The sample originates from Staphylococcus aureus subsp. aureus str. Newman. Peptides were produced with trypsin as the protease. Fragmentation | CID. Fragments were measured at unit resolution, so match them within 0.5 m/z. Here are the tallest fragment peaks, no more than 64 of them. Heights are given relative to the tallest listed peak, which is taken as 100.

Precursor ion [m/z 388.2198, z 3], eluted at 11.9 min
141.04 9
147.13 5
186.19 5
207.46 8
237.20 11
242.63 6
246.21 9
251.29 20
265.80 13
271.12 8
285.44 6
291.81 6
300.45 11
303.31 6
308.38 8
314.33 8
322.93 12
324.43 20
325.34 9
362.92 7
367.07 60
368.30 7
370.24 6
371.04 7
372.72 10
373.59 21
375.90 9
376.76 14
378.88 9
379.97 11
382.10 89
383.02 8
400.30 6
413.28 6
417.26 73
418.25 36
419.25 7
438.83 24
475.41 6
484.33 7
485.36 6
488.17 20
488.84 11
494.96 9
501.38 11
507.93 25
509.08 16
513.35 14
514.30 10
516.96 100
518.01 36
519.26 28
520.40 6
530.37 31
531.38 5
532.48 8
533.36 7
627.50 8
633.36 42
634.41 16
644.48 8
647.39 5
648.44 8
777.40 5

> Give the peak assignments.
147.13 = y1, 303.31 = y2, 417.26 = y3, 530.37 = y4, 265.80 = y4^2, 644.48 = y5, 322.93 = y5^2, 475.41 = y8^2, 271.12 = b2, 519.26 = b4, 633.36 = b5, 513.35 = y4-17, 251.29 = b4-18^2, 186.19 = a1, 373.59 = b6^2 or y6^2, 382.10 = parent-18^3, 520.40 = b4 iso1, 531.38 = y4 iso1, 634.41 = b5 iso1

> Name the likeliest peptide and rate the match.
1. [+57.0215]-RGFTNINRK | 85%

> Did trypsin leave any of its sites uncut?
The count is 2, after R1 and R8.